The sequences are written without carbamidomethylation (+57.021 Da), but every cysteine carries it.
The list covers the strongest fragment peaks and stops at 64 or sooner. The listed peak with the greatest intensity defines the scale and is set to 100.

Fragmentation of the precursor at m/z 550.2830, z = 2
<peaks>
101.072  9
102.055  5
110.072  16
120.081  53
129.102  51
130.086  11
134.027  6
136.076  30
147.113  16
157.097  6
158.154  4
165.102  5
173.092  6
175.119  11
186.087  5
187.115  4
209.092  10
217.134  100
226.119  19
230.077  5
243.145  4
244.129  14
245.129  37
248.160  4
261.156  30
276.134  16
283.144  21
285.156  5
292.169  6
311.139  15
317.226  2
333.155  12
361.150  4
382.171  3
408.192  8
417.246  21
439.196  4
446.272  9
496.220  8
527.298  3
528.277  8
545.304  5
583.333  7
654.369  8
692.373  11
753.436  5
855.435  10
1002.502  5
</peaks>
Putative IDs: {"PFYFQGVNK": "very high"}
Molecular formula: C54H74N12O13 | Share of listed intensity explained: 78% | Cleavages seen: 7 of 8 | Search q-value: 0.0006 | Protein's organism: Rattus norvegicus | Residues the ladder does not order: G6-V7
Interpreted peaks: a2 = 217.134, F immonium = 120.081, y1-18 = 129.102, b2 = 245.129, Y immonium = 136.076, y2 = 261.156, y4 = 417.246, int. FY-28 = 283.144, int. FQ = 276.134, y1 = 147.113, int. FY = 311.139, y2-17 = 244.129, int. FQG = 333.155, y6 = 692.373, y1-17 = 130.086, y7 = 855.435, Q immonium = 101.072, int. YFQG = 496.220, y5-17 = 528.277, b3 = 408.192, int. GV = 157.097, int. QG = 186.087, y8 = 1002.502, int. QGV = 285.156, y5 = 545.304, y2-18 = 243.145, int. YFQ = 439.196

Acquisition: The biological source of the sample is Rattus norvegicus. Sample conditions: method: nanoLC-MS/MS, data-dependent acquisition, label-free. The digestion used trypsin.